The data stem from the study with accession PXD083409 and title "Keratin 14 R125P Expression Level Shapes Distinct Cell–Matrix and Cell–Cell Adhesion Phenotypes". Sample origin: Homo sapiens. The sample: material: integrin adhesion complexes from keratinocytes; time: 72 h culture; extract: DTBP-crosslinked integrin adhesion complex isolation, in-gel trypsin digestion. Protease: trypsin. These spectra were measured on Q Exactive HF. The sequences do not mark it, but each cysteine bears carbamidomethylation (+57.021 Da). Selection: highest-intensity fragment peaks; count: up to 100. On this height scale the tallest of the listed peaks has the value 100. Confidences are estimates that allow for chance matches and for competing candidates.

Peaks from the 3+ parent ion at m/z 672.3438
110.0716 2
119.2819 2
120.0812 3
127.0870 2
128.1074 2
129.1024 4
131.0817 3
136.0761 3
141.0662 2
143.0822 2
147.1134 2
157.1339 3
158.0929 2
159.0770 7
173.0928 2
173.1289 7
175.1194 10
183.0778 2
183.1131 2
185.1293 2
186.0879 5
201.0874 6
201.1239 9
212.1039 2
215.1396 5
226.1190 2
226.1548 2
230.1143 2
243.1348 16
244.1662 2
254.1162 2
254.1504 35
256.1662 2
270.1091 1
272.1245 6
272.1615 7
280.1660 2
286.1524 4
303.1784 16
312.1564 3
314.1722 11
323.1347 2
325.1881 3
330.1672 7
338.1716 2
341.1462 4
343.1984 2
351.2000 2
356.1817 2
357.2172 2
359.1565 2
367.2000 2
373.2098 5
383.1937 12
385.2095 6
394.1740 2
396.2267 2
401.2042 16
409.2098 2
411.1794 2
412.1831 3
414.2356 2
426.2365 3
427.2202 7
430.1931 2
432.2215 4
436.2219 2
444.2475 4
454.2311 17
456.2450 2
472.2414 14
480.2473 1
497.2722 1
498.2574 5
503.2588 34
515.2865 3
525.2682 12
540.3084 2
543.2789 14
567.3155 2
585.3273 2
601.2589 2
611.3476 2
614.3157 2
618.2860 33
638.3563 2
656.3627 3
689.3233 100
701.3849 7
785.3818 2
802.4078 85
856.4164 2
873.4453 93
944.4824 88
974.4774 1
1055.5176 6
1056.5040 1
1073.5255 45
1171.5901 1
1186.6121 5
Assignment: AAAAAAAAVTAASTSYYGRDR
Assignment confidence: 0.35
Measured neutral mass: 2014.010 Da
Ion assignments:
mz,ion
136.0761,imm Y
143.0822,b2
158.0929,y1-NH3
175.1194,y1
243.1348,y4-H2O++
1186.6121,b15